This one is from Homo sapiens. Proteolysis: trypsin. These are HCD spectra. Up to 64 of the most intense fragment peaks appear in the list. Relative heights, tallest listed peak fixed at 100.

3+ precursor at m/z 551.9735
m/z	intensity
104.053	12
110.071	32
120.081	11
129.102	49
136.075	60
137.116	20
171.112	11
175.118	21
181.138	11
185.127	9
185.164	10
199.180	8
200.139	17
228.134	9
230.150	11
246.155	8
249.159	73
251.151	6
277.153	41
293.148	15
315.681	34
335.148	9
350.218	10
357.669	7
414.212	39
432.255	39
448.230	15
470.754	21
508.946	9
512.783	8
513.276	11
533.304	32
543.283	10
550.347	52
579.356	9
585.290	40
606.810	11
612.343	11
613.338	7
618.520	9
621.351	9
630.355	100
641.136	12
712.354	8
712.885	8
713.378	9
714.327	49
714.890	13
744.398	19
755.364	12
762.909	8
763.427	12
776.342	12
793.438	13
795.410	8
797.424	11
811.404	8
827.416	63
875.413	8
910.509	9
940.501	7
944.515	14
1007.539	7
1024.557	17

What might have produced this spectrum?
TKVLHMSLNPTSVAR
Probability correct: 0.99
Also possible: nothing close

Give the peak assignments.
- 175.12: y1
- 246.16: y2
- 432.26: y4
- 533.30: y5
- 630.36: y6
- 315.68: y6^2+
- 744.40: y7
- 944.52: y9
- 606.81: y11^2+
- 712.89: y13^2+
- 230.15: b2
- 579.36: b5
- 797.42: b7
- 910.51: b8
- 1024.56: b9
- 512.78: b9^2+
- 612.34: y6-H2O
- 1007.54: b9-NH3
- 350.22: internal VLH
- 104.05: imm(M)
- 110.07: imm(H)

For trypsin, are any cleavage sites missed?
The chain stayed uncut after K2, which makes 1.